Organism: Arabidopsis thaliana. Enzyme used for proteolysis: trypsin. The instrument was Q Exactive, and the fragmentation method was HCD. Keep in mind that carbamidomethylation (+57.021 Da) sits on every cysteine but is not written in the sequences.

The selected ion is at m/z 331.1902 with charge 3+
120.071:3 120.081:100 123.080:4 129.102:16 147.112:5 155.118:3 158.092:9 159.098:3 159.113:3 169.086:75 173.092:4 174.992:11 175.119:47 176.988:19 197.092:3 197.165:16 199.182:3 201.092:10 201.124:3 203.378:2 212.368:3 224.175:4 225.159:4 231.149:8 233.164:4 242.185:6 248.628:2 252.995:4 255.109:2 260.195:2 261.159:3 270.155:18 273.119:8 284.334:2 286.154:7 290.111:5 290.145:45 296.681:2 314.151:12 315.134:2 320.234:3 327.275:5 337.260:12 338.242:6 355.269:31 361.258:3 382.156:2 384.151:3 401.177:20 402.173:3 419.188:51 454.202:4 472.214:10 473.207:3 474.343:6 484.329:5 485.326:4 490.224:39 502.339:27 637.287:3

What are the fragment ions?
y1 +R 175.119 | y2 +D 290.145 | y3 +E 419.188 | y4 +A 490.224 | y5 +F 637.287 | b2 +KL 242.185 | b3 +L 355.269 | b4 +F 502.339 | y1-NH3 158.092 | y2-NH3 273.119 | y3-H2O 401.177 | y3-H2O++ 201.092 | y4-H2O 472.214 | b2-H2O 224.175 | b2-NH3 225.159 | b3-H2O 337.260 | b3-NH3 338.242 | b4-H2O 484.329 | a3 327.275 | a4 474.343 | internal LF-CO 233.164 | internal LF 261.159 | imm F 120.081

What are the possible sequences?
KLLFAEDR
Match confidence: 99%